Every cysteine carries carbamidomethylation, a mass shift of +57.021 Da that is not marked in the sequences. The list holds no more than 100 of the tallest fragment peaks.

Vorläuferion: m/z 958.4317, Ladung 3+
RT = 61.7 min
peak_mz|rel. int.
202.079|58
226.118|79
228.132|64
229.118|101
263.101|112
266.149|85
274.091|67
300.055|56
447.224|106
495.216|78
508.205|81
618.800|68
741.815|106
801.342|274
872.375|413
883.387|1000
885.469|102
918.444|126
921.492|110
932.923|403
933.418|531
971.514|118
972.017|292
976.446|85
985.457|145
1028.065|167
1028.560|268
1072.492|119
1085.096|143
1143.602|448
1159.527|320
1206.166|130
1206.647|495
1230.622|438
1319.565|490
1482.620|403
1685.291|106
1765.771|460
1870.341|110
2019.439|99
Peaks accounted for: 228.132 = internal-NL | 263.101 = b2 | 447.224 = internal-PSVY | 508.205 = b5 | 741.815 = y12++ | 801.342 = y6 | 872.375 = y7 | 883.387 = y15++ | 932.923 = y16++ | 933.418 = y16++ isotope | 985.457 = y8 | 1072.492 = y9 | 1159.527 = y10 | 1319.565 = y11 | 1482.620 = y12 | 1765.771 = y15
ID: FDTGSSNLWVPSVYCSSLACTNHNR at M+1
Chance of being right: 90%
Alternatives: none found
Mods: only the fixed ones; Elemental formula: C122H182N36O41S2; Calculated mass: 2871.2705 Da; Stretches of unproven order: F1-D2, T3-S5, S6-W9, P11-V13, C20-R25

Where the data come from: Origin (species): Homo sapiens. Conditions of this sample: material: urine; method: MStern blot, Q Exactive, 75 min gradient, DDA. Precursors were fragmented using HCD.